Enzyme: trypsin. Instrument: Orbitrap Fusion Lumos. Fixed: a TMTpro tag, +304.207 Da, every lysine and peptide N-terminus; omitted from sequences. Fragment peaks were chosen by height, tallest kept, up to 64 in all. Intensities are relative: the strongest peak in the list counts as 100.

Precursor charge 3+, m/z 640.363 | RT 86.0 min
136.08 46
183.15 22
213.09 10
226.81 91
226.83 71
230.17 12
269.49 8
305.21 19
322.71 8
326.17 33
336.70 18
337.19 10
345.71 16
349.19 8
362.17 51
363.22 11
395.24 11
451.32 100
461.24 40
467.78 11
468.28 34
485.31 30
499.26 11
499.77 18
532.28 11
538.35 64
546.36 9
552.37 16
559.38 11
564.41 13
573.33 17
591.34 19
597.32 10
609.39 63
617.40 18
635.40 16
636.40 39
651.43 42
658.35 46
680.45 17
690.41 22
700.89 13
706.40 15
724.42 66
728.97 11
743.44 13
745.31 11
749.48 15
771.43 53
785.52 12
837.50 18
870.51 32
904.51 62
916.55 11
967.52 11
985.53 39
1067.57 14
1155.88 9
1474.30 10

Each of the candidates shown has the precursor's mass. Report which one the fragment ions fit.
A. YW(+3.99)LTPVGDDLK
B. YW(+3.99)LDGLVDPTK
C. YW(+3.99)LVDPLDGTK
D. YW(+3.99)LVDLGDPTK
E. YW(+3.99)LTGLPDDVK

YW(+3.99)LVDPLDGTK, labeled C.

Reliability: high
Fragment ions: 451.32 is y1 | 552.37 is y2 | 609.39 is y3 | 724.42 is y4 | 837.50 is y5 | 467.78 is y6++ | 468.28 is b1 | 658.35 is b2 | 771.43 is b3 | 870.51 is b4 | 985.53 is b5 | 706.40 is y4-H2O | 916.55 is y6-H2O | 967.52 is b5-H2O | 743.44 is a3 | 326.17 is int(DPL) | 136.08 is Y immonium | 305.21 is cleaved tag